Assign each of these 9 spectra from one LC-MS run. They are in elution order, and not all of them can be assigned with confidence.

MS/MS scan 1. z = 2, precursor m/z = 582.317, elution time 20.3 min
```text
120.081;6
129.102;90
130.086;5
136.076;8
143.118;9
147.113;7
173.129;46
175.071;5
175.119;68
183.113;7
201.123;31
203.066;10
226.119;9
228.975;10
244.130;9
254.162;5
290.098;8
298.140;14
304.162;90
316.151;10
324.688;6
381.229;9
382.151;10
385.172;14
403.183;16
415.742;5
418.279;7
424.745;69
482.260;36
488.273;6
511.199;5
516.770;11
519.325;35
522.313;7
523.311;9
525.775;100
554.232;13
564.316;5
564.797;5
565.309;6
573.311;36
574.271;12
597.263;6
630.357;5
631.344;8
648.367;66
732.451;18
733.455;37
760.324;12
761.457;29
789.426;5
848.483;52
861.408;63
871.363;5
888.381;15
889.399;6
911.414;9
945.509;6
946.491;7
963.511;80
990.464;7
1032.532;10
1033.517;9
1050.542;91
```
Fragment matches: 525.78 (y9++), 1050.54 (y9), 963.51 (y8), 424.75 (y7++), 175.12 (y1), 648.37 (y5), 848.48 (y7), 173.13 (a2), 573.31 (precursor-H2O++), 482.26 (y8++), 519.33 (y4), 201.12 (b2), 761.46 (y6), 403.18 (b4), 385.17 (b4-H2O), 298.14 (b3-H2O), 516.77 (y9-H2O++), 1032.53 (y9-H2O), 203.07 (int. SD), 316.15 (b3), 1033.52 (y9-NH3), 381.23 (y6++), 290.10 (int. SDS), 631.34 (y5-NH3), 946.49 (y8-NH3), 418.28 (y3), 183.11 (b2-H2O), 945.51 (y8-H2O), 324.69 (y5++), 415.74 (y7-H2O++), 630.36 (y5-H2O), 175.07 (int. SD-CO)
Candidate: LSDSLETTK[+14.0157]R (0.85); alternatively other (0.15)
Modified residues: methylation on K9 | Calculated monoisotopic mass: 1162.6194 Da | Neutral mass: 1162.619 Da | Order not shown by the fragments: T8-K9

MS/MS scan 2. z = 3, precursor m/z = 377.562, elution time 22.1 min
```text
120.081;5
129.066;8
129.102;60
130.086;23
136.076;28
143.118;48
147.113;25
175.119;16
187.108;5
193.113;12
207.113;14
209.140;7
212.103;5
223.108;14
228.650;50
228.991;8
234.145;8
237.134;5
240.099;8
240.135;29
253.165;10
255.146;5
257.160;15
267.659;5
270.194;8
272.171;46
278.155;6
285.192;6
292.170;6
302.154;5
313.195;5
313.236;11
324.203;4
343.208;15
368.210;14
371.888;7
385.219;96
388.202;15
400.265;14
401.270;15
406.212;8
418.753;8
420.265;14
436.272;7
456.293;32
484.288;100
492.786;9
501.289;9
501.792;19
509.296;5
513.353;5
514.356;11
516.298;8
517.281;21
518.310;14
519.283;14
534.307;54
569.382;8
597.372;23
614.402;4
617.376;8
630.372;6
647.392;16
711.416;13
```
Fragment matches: 484.29 (b4), 385.22 (b3), 129.10 (y1-H2O), 534.31 (y4), 456.29 (a4), 147.11 (y1), 130.09 (y1-NH3), 597.37 (b5), 517.28 (y4-NH3), 647.39 (y5), 257.16 (int. NK[+14.0157]), 388.20 (int. NK[+14.0157]M), 420.27 (y3), 711.42 (b6), 193.11 (b3++), 253.17 (b2-NH3), 492.79 (b8++), 501.29 (int. LNK[+14.0157]M), 270.19 (b2), 516.30 (y4-H2O), 418.75 (b7-NH3++), 371.89 (precursor-NH3+++), 278.16 (y2), 267.66 (y4++), 509.30 (y8++), 324.20 (y5++)
Candidate: LRDVLNK[+14.0157]MK (0.85); alternatively other (0.15)
Modified residues: methylation on K7 | Calculated monoisotopic mass: 1129.6641 Da | Neutral mass: 1129.664 Da | Order not shown by the fragments: none

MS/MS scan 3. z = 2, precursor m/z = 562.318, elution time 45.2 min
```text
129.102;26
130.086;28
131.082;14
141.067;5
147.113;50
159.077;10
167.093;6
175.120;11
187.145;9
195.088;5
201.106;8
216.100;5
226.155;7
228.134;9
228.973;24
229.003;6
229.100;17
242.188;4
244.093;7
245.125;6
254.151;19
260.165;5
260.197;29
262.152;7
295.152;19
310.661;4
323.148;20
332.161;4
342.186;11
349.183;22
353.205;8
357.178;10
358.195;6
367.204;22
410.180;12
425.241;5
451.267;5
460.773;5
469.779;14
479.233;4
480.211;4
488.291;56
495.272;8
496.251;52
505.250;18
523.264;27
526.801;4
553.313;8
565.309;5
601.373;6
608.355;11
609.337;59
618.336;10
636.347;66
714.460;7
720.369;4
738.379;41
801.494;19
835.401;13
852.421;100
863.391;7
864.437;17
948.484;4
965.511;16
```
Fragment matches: 636.35 (b7), 488.29 (y4), 147.11 (y1), 260.20 (y2), 130.09 (y1-NH3), 523.26 (b6), 129.10 (y1-H2O), 367.20 (b8++), 323.15 (b4), 295.15 (a4), 801.49 (y7), 505.25 (b6-H2O), 229.10 (int. PM), 864.44 (b9), 469.78 (y8++), 410.18 (b5), 608.36 (a7), 342.19 (int. IPM), 618.34 (b7-H2O), 201.11 (int. PM-CO), 553.31 (precursor-H2O++), 714.46 (y6), 167.09 (int. GH-CO), 601.37 (y5), 358.20 (b8-H2O++), 460.77 (y8-H2O++), 451.27 (int. HSLI), 195.09 (int. GH), 526.80 (y10++), 242.19 (y2-H2O)
Candidate: AGGHSLIPMLK (0.99)
Modified residues: none | Calculated monoisotopic mass: 1122.6219 Da | Neutral mass: 1122.621 Da | Order not shown by the fragments: none

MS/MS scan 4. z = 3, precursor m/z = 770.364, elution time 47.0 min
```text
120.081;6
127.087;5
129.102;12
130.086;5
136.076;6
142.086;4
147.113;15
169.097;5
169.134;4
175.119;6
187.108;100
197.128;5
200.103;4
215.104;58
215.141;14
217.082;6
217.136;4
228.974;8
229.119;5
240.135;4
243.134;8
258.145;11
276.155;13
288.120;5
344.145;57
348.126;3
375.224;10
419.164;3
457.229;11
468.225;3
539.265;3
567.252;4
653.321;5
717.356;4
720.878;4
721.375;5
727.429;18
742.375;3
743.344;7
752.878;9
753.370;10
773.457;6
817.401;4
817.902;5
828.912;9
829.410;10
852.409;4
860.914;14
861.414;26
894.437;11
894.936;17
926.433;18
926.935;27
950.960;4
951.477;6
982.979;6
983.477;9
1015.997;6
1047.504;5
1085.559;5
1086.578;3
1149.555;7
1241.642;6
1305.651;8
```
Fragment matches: 187.11 (a2), 215.10 (b2), 344.15 (b3), 926.94 (y16++ M+1), 861.41 (y15++ M+1), 926.43 (y16++), 894.94 (y16-CH4SO++ M+1), 147.11 (y1), 860.91 (y15++), 215.14 (int. EI-CO), 276.16 (y2), 129.10 (y1-H2O), 894.44 (y16-CH4SO++), 457.23 (b4), 258.15 (y2-H2O), 829.41 (y15-CH4SO++ M+1), 375.22 (y3), 828.91 (y15-CH4SO++), 983.48 (y17++ M+1), 752.88 (y13++), 1305.65 (y11), 243.13 (int. EI), 1149.56 (y9), 217.08 (int. SE), 1241.64 (y11-CH4SO), 773.46 (y6), 982.98 (y17++), 817.90 (y14++ M+1), 130.09 (y1-NH3), 1047.50 (y18++), 653.32 (y11++), 229.12 (int. VE), 1085.56 (y9-CH4SO), 288.12 (int. SEA), 721.38 (y13-CH4SO++ M+1), 720.88 (y13-CH4SO++), 852.41 (y15-NH3++), 817.40 (y14++), 200.10 (int. AQ), 717.36 (y12++)
Candidate: DVEIMSEAQGVNM[+15.9949]DREIVEK selected as M+1 (0.99)
Modified residues: oxidation on M13 | Calculated monoisotopic mass: 2307.0723 Da | Neutral mass: 2308.070 Da (M+1 peak) | Order not shown by the fragments: D1-V2, G10-V11, N12-D14, R15-I17

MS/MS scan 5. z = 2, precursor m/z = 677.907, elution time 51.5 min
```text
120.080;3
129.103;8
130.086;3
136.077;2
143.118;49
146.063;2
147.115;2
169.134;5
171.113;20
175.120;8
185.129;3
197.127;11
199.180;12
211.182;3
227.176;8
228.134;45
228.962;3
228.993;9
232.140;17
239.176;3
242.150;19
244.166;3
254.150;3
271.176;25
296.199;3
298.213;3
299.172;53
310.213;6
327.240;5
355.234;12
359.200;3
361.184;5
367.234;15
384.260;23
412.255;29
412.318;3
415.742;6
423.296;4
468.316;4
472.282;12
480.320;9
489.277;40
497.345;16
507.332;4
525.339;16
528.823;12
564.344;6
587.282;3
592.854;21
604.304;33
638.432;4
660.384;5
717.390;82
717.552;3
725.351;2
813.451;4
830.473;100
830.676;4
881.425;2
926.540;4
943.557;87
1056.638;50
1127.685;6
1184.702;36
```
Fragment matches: none
Candidate: unknown
Neutral mass: 1353.799 Da

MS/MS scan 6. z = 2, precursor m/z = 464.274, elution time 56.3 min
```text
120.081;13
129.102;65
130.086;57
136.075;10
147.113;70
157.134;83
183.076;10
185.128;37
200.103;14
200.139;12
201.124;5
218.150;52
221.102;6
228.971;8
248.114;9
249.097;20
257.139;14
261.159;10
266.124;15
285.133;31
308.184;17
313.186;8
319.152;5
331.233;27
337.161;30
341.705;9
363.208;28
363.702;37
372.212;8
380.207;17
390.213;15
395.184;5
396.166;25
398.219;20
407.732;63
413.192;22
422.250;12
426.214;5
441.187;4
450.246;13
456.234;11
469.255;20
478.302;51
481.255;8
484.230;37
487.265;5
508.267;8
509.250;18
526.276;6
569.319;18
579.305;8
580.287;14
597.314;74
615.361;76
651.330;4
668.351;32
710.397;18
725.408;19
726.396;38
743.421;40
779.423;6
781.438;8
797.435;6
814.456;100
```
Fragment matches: 814.46 (y7), 157.13 (a2), 615.36 (y5), 597.31 (b5), 147.11 (y1), 129.10 (y1-H2O), 407.73 (y7++), 130.09 (y1-NH3), 218.15 (y2), 478.30 (y4), 743.42 (y6), 726.40 (y6-NH3), 363.70 (y6-NH3++), 185.13 (b2), 484.23 (int. AQHF), 285.13 (int. HF), 337.16 (int. AQH), 331.23 (y3), 413.19 (int. QHF), 469.26 (int. HFLA), 398.22 (int. HFL), 710.40 (b6), 569.32 (a5), 308.18 (y5++), 266.12 (int. QH), 200.10 (int. AQ), 580.29 (b5-NH3), 257.14 (int. HF-CO), 450.25 (b4), 120.08 (immonium F), 200.14 (y2-H2O), 422.25 (a4), 261.16 (int. FL), 579.31 (b5-H2O), 781.44 (b7), 372.21 (y6++), 313.19 (b3), 526.28 (int. QHFL), 797.44 (y7-NH3), 201.12 (y2-NH3)
Candidate: IAQHFLAK (0.99)
Modified residues: none | Calculated monoisotopic mass: 926.5338 Da | Neutral mass: 926.533 Da | Order not shown by the fragments: none

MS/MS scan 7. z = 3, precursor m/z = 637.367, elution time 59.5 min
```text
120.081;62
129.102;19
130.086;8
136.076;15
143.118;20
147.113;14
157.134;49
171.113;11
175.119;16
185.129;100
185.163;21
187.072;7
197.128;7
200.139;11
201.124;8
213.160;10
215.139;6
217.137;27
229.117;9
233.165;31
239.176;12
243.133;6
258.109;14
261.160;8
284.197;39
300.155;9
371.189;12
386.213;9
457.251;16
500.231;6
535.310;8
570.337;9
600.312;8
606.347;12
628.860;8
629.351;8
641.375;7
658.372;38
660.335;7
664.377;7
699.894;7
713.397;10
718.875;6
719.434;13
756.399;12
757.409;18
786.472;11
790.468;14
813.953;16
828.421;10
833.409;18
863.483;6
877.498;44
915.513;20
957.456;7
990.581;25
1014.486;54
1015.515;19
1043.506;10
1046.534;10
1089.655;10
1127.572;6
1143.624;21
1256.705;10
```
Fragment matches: 185.13 (b2), 157.13 (a2), 284.20 (b3), 658.37 (y6), 1143.62 (y10), 915.51 (y8), 129.10 (y1-H2O), 757.41 (y14++), 813.95 (y15++), 258.11 (int. DAA), 147.11 (y1), 371.19 (int. LDAA), 200.14 (y2-H2O), 786.47 (y7), 1256.71 (y11), 300.16 (int. LDA), 130.09 (y1-NH3), 628.86 (y11++), 201.12 (y2-NH3), 699.89 (y13++), 664.38 (y12++), 863.48 (y16++)
Candidate: IAVLDAALEVEKPE[+14.0157]ISAK (0.85); alternatively other (0.15)
Modified residues: methylation on E14 | Calculated monoisotopic mass: 1909.0772 Da | Neutral mass: 1909.079 Da | Order not shown by the fragments: I1-A2, E9-V10, P13-A17

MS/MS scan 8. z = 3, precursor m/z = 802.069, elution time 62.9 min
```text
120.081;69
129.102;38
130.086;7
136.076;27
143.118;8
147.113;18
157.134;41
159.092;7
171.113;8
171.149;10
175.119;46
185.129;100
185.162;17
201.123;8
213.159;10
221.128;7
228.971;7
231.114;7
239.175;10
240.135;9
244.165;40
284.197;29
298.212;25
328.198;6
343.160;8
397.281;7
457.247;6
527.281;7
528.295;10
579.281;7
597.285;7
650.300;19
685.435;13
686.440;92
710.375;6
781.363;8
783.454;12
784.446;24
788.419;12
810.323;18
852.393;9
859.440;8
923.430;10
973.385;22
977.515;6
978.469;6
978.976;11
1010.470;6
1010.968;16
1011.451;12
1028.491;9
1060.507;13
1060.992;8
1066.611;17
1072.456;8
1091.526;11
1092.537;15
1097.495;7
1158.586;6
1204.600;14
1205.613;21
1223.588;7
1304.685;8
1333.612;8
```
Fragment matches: 185.13 (b2), 157.13 (a2), 129.10 (y1-H2O), 284.20 (b3), 147.11 (y1), 1010.97 (y21++ M+1), 978.98 (y21-CH4SO++ M+1), 923.43 (y9), 852.39 (y8), 781.36 (y7), 859.44 (y9-CH4SO), 130.09 (y1-NH3), 579.28 (y5), 1158.59 (y12-CH4SO), 978.47 (y21-CH4SO++), 1010.47 (y21++)
Candidate: IAVVGSGTMGHGIAEVAAMAGM[+15.9949]EVK selected as M+2 (0.85); alternatively IAVVGSGTMGHGIAEVAAM[+15.9949]AGMEVK selected as M+2 (0.05)
The doubt is over which residue is modified.
Modified residues: oxidation on M22 | Calculated monoisotopic mass: 2401.1804 Da | Neutral mass: 2403.185 Da (M+2 peak) | Order not shown by the fragments: I1-A2, G5-V16, M19-A20, G21-V24

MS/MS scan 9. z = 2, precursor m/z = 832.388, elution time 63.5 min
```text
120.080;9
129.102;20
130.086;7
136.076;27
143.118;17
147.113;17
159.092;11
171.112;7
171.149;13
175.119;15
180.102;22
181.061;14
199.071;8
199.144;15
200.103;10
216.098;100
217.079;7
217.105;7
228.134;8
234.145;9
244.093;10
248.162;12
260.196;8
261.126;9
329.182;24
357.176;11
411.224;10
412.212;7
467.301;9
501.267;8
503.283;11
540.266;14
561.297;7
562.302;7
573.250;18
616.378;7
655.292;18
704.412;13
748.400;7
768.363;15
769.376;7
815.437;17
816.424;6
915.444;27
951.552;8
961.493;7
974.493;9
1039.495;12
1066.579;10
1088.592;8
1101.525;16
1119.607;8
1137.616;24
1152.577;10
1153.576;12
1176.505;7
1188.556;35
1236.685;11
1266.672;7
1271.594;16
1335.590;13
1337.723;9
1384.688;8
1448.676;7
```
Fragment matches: 216.10 (b2), 1188.56 (y9), 915.44 (y7), 136.08 (immonium Y), 329.18 (b3), 129.10 (y1-H2O), 655.29 (y5), 147.11 (y1), 1271.59 (y10-CH4SO), 1101.53 (y8), 540.27 (y4), 1335.59 (y10), 248.16 (y2), 159.09 (immonium W), 411.22 (y3), 120.08 (immonium F), 261.13 (int. IM[+15.9949]), 199.07 (b2-NH3), 130.09 (y1-NH3), 1448.68 (y11)
Candidate: SQIM[+15.9949]SWFLDEYTK (0.99)
Modified residues: oxidation on M4 | Calculated monoisotopic mass: 1662.7600 Da | Neutral mass: 1662.761 Da | Order not shown by the fragments: S1-Q2, F7-L8

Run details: The sample: organism: Metallosphaera javensis; material: whole cells; treatment: none (host monoculture). The enzyme used for digestion was trypsin. The fragmentation method was HCD, and the measurements were made on Orbitrap Exploris 480.